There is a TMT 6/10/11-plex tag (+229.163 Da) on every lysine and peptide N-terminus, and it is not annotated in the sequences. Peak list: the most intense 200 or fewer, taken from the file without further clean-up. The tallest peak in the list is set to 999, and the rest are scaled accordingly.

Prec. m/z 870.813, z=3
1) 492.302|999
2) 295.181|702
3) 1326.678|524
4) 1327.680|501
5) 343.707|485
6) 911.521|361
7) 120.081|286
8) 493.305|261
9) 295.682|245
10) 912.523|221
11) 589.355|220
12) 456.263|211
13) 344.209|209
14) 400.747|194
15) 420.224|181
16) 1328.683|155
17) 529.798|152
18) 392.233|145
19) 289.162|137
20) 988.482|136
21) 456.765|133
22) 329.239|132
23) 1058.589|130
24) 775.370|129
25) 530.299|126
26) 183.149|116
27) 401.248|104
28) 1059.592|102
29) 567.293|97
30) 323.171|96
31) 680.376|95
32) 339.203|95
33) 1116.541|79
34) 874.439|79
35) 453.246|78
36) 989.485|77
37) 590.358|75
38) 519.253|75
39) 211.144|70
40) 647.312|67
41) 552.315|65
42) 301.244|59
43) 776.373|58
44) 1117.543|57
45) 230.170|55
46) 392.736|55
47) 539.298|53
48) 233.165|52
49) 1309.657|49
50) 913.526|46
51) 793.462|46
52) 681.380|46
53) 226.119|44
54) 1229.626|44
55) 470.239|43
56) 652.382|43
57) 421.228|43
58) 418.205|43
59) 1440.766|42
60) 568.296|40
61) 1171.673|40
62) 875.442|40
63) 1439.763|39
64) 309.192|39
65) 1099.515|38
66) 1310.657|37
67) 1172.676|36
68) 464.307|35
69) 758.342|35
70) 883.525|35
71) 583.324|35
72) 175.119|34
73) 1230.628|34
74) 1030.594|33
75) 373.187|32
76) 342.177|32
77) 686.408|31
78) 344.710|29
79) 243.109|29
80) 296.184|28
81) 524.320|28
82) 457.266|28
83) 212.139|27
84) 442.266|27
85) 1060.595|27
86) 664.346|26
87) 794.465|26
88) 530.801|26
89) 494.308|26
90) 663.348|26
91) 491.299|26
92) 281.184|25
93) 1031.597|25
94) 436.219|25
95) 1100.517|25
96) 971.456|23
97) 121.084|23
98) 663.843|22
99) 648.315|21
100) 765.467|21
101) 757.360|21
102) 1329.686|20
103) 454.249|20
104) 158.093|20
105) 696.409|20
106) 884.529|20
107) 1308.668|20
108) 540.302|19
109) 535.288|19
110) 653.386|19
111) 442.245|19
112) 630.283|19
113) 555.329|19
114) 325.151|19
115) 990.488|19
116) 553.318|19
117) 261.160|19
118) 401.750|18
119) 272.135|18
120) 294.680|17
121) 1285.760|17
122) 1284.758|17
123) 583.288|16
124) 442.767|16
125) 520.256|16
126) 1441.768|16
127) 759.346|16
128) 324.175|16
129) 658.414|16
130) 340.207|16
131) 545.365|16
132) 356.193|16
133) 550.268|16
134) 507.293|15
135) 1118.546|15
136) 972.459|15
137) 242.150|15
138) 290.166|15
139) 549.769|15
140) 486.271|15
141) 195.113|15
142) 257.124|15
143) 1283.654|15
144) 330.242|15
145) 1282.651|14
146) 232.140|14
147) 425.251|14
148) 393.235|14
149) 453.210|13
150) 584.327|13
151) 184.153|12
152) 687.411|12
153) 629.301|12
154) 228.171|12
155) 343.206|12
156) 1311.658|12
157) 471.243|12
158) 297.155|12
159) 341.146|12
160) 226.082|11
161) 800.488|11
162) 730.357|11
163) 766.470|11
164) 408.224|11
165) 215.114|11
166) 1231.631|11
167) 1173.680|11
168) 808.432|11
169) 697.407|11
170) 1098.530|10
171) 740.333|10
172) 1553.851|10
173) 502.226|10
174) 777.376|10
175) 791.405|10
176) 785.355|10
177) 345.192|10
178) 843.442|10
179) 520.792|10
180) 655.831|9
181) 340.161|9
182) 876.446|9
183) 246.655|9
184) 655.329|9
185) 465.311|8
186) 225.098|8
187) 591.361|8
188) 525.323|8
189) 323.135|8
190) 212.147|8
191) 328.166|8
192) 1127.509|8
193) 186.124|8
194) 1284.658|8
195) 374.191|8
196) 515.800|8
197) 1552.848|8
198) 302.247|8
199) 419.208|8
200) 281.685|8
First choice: VYPPPQFIIPLQNVQQTEGGR, probability 99%
Modifications: only the fixed ones
Formula: C117[13C]4H189N30[15N]O33
Calculated monoisotopic mass: 2609.4169 Da
Matched intensity: 67%
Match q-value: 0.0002
Protein: Titin (sls, Q9I7U4)
Residues the ladder does not order: P5-Q6
Fragment assignments: [(120.081, "F immonium"), (121.084, "F immonium iso1"), (158.093, "y1-17"), (175.119, "y1"), (183.149, "int(IP-28)"), (184.153, "int(IP-28) iso1"), (195.113, "int(PP)"), (211.144, "int(IP)"), (212.147, "int(IP) iso1"), (215.114, "y2-17"), (226.119, "int(PQ)"), (230.170, "whole tag"), (232.140, "y2"), (233.165, "int(FI-28)"), (242.150, "int(LQ)"), (243.109, "int(QN)"), (257.124, "int(QQ)"), (261.160, "int(FI)"), (272.135, "y3-17"), (289.162, "y3"), (290.166, "y3 iso1"), (301.244, "a1"), (302.247, "a1 iso1"), (323.171, "int(PPQ)"), (324.175, "int(PPQ) iso1"), (329.239, "b1"), (330.242, "b1 iso1"), (339.203, "int(PLQ)"), (340.207, "int(PLQ) iso1"), (342.177, "int(QNV)"), (356.193, "int(LQN)"), (373.187, "int(PQF)"), (374.191, "int(PQF) iso1"), (418.205, "y4"), (419.208, "y4 iso1"), (420.224, "int(PPPQ)"), (421.228, "int(PPPQ) iso1"), (453.246, "int(PLQN)"), (454.249, "int(PLQN) iso1"), (464.307, "a2"), (465.311, "a2 iso1"), (470.239, "int(PPQF)"), (471.243, "int(PPQF) iso1"), (486.271, "int(PQFI)"), (492.302, "b2"), (493.305, "b2 iso1"), (494.308, "b2 iso2"), (502.226, "y5-17"), (519.253, "y5"), (520.256, "y5 iso1"), (549.769, "y10-18^2"), (550.268, "y10-18^2 iso1"), (552.315, "int(PLQNV)"), (553.318, "int(PLQNV) iso1"), (567.293, "int(PPPQF)"), (568.296, "int(PPPQF) iso1"), (583.324, "int(PPQFI)"), (584.327, "int(PPQFI) iso1"), (589.355, "b3"), (590.358, "b3 iso1"), (591.361, "b3 iso2"), (629.301, "y6-18"), (630.283, "y6-17"), (647.312, "y6"), (648.315, "y6 iso1"), (655.329, "y12-17^2"), (655.831, "y12-17^2 iso1"), (658.414, "a4"), (680.376, "int(PPPQFI)"), (681.380, "int(PPPQFI) iso1"), (686.408, "b4"), (687.411, "b4 iso1"), (696.409, "int(PPQFII)"), (697.407, "int(PPQFII) iso1"), (757.360, "y7-18"), (758.342, "y7-17"), (759.346, "y7-17 iso1"), (775.370, "y7"), (776.373, "y7 iso1"), (777.376, "y7 iso2"), (874.439, "y8"), (875.442, "y8 iso1"), (876.446, "y8 iso2"), (883.525, "a6"), (884.529, "a6 iso1"), (911.521, "b6"), (912.523, "b6 iso1"), (913.526, "b6 iso2"), (971.456, "y9-17"), (972.459, "y9-17 iso1"), (988.482, "y9"), (989.485, "y9 iso1"), (990.488, "y9 iso2"), (1030.594, "a7"), (1031.597, "a7 iso1"), (1058.589, "b7"), (1059.592, "b7 iso1"), (1060.595, "b7 iso2"), (1098.530, "y10-18"), (1099.515, "y10-17"), (1100.517, "y10-17 iso1"), (1116.541, "y10"), (1117.543, "y10 iso1"), (1118.546, "y10 iso2"), (1171.673, "b8"), (1172.676, "b8 iso1"), (1173.680, "b8 iso2"), (1229.626, "y11"), (1230.628, "y11 iso1"), (1231.631, "y11 iso2"), (1284.758, "b9"), (1285.760, "b9 iso1"), (1308.668, "y12-18"), (1309.657, "y12-17"), (1310.657, "y12-17 iso1"), (1311.658, "y12-17 iso2"), (1326.678, "y12"), (1327.680, "y12 iso1"), (1328.683, "y12 iso2"), (1329.686, "y12 iso3"), (1439.763, "y13"), (1440.766, "y13 iso1"), (1441.768, "y13 iso2"), (1552.848, "y14"), (1553.851, "y14 iso1")]

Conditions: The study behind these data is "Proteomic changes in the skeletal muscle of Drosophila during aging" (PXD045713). Origin (species): Drosophila melanogaster. Recorded for this sample: run type: fraction series; strain: w1118; material: thorax (skeletal muscle), male; mixed conditions: age 1 week and 8 weeks; fraction: 9. Digestion enzyme: trypsin. The instrument was Orbitrap Fusion, and the fragmentation method was HCD.